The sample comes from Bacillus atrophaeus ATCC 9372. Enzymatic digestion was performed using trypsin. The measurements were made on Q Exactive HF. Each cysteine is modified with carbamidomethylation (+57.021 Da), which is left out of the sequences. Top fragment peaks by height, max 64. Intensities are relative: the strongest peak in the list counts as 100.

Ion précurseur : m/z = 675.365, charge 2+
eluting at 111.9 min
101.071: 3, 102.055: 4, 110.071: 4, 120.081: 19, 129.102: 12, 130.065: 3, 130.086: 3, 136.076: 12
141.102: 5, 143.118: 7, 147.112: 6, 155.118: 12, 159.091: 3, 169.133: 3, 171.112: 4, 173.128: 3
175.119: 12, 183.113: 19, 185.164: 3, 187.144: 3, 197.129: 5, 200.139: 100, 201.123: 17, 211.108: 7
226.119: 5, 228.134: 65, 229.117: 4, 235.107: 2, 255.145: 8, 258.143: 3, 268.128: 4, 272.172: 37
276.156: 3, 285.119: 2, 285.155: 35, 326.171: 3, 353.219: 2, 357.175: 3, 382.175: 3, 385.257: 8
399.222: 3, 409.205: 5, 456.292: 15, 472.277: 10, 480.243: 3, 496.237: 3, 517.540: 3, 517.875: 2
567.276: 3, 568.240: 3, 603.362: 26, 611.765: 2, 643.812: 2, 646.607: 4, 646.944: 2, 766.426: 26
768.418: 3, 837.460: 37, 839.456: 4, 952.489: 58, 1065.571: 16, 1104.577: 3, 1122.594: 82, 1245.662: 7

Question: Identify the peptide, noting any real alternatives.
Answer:
1. NLGLDAYFAIPR - 99%

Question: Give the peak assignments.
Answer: 120.081 Imm-F, 136.076 Imm-Y, 143.118 int(LG-CO), 171.112 int(LG), 175.119 y1, 200.139 a2, 201.123 int(LD-CO), 211.108 b2-NH3, 228.134 b2, 229.117 int(LD), 235.107 int(AY), 255.145 y2-NH3, 268.128 b3-NH3, 272.172 y2, 285.155 b3, 357.175 int(GLDA), 382.175 int(AYF), 385.257 y3, 399.222 int(LGLD), 456.292 y4, 496.237 b5-NH3, 567.276 b6-NH3, 603.362 y5, 766.426 y6, 837.460 y7, 952.489 y8, 1065.571 y9, 1104.577 y10-H2O, 1122.594 y10